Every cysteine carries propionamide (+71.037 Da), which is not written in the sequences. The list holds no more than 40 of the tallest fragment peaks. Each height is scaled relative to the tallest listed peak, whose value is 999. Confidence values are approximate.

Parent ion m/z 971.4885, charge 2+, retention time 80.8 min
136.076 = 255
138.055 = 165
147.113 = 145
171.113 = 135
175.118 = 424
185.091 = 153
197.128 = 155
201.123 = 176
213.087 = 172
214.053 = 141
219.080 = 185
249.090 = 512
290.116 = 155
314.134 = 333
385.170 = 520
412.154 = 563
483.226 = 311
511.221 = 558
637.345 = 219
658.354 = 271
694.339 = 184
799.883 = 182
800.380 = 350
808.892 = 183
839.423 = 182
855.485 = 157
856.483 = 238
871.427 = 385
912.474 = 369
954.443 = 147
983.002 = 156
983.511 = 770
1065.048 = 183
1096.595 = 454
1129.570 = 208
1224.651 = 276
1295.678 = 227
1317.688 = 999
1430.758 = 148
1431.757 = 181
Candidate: LSPDSM(ox)AQLAFQMAFLR (90%)
Formula: C86H136N22O25S2 | Precursor error: +7.0 ppm | Bond coverage: 8 of 16 | Protein match: Carnitine O-palmitoyltransferase 2, mitochondrial (CPT2, Q2KJB7) | Position in protein: 461-477 | Measured neutral mass: 1940.962 Da
Marked peaks:
y1 175.118
b2 201.123
y5 637.345
y15-CH4SO^2 839.423
y15^2 871.427
y7 912.474
y8 983.511
y9 1096.595
y10 1224.651
y11 1295.678

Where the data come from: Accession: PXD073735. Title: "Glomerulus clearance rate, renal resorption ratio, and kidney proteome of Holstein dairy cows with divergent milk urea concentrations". Source organism: Bos taurus. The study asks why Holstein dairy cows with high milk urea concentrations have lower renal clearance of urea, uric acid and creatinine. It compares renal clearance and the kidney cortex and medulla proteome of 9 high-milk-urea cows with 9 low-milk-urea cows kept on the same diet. Experimental condition: strain: German Holstein; material: kidney cortex and medulla; medium: total mixed ration, 15% crude protein. Cleavage enzyme: trypsin. Instrument of acquisition: Q Exactive HF.